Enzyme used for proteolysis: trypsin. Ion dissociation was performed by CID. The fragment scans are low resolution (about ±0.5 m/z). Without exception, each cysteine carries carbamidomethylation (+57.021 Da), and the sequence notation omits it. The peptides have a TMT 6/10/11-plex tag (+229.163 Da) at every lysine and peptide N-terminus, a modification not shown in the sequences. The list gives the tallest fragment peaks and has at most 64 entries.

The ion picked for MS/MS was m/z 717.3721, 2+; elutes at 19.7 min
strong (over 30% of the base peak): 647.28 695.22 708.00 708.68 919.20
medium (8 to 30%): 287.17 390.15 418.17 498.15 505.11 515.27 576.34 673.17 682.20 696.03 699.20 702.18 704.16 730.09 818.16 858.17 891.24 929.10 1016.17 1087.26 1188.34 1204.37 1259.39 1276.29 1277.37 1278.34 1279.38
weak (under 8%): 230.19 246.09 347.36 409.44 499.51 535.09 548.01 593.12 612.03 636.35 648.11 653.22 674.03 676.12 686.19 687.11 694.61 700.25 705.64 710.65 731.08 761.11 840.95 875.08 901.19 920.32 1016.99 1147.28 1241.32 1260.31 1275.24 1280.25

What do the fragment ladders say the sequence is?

Converting the precursor at m/z 717.3721 (2+) to neutral mass gives 1432.730 Da.

y series, read from the C-terminus, beginning at water plus a proton (19.018):
y2 246.09: +227.07 = a gap that may be A + R, or L/I + N, or Q + V (this step gives no order)
y? 515.27: +269.18 = a gap that may be L/I + R (this step gives no order)
y? 673.17: +157.90 = a gap that may be A + S, or G + T (this step gives no order)
y? 730.09: +56.92 = G
y? 858.17: +128.08 = Q
y? 929.10: +70.93 = A
y? 1147.28: +218.18 = a gap that may be A + F, or A + M(+15.99), or M + S (this step gives no order)
Going from the last y ion to the whole peptide (MH+): 286.46 = G with the terminal +229.16

b series, N-terminal residue first, counted from a proton (1.007):
b1 287.17: +286.16 = G with the terminal +229.16
b3 505.11: +217.94 = a gap that may be A + F, or A + M(+15.99), or M + S (this step gives no order)
b5 704.16: +199.05 = a gap that may be A + Q (this step gives no order)
b6 761.11: +56.95 = G
b7 818.16: +57.05 = G
b8 919.20: +101.04 = T
b10 1087.26: +168.06 = a gap that may be A + P (this step gives no order)
b11 1188.34: +101.08 = T
b12 1259.39: +71.05 = A
From the final b ion to the full peptide (MH+, water subtracted): 156.34 = R

Reading, N- to C-terminus: G[217.94]AQGGT[168.06]TAR (unresolved stretches are given as masses).

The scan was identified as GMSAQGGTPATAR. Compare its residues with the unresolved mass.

217.94 Da is MS, whose residues add up to 218.073.
168.06 Da is PA, whose residues add up to 168.090.
The peptide's calculated mass is 1432.730 Da.

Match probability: 99%
Fragment matches:
ion	m/z
y2	246.09
b1	287.17
a2	390.15
y4 or b2	418.17
y5-NH3	498.15
b3	505.11
y5	515.27
a4	548.01
y7	673.17
y7 iso1	674.03
a5	676.12
b5-H2O	686.19
b5-NH3	687.11
b5	704.16
p-H2O++	708.00
y8	730.09
y8 iso1	731.08
b6	761.11
b7	818.16
y9	858.17
a8	891.24
b8-H2O	901.19
b8	919.20
b8 iso1	920.32
y10	929.10
y11 or b9	1016.17
b10	1087.26
y12	1147.28
b11	1188.34
b12-H2O	1241.32
b12	1259.39
b12 iso1	1260.31